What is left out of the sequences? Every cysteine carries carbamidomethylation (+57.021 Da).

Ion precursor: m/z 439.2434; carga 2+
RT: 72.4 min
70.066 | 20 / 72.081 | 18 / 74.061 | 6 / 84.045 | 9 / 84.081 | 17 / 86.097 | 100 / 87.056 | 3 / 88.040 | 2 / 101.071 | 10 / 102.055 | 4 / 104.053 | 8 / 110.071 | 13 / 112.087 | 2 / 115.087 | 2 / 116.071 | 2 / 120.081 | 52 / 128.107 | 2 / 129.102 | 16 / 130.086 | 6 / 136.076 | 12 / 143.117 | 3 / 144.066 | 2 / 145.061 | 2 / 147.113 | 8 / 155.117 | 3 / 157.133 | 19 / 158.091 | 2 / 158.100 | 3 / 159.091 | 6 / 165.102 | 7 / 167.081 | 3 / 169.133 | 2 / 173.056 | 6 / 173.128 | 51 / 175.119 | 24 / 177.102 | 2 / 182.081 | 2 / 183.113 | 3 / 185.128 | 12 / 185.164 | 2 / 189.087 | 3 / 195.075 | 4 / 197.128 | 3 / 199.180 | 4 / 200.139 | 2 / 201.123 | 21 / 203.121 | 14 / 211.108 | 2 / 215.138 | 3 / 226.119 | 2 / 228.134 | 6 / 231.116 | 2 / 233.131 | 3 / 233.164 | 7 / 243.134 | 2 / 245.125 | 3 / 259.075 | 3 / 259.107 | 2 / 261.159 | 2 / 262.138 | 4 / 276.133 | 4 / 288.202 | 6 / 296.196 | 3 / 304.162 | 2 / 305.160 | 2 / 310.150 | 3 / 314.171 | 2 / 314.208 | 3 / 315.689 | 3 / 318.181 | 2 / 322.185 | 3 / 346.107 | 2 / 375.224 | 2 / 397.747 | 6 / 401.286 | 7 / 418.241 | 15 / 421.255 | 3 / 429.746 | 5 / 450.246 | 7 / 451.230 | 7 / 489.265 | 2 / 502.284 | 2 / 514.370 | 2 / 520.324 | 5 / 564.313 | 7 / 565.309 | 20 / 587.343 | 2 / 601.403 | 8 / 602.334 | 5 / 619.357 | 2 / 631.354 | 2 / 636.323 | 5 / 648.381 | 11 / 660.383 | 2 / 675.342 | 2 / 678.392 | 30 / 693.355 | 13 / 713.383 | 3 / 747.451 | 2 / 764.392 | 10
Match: LAELFER
P(correct): 0.99
Modifications: none
Elemental formula: C40H64N10O12
Source protein: Sorting nexin-32 (Snx32, Q80ZJ7)
Protein positions: 268-274
Matched peaks:
84.045	immonium E-H2O
86.097	immonium L/I
102.055	immonium E
112.087	immonium R-NH3
120.081	immonium F
157.133	a2
158.091	y1-NH3
175.119	y1
185.128	b2
304.162	y2
314.171	b3
451.230	y3
564.313	y4
675.342	y5-H2O
693.355	y5
764.392	y6

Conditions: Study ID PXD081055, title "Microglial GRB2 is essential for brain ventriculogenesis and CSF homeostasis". In terms of species, the sample is from Mus musculus. The sample: material: whole brain; genotype: wild type (Grb2 fl/fl control). Cleavage enzyme: trypsin. Mass spectrometer: Q Exactive Plus. Fragmentation method: HCD.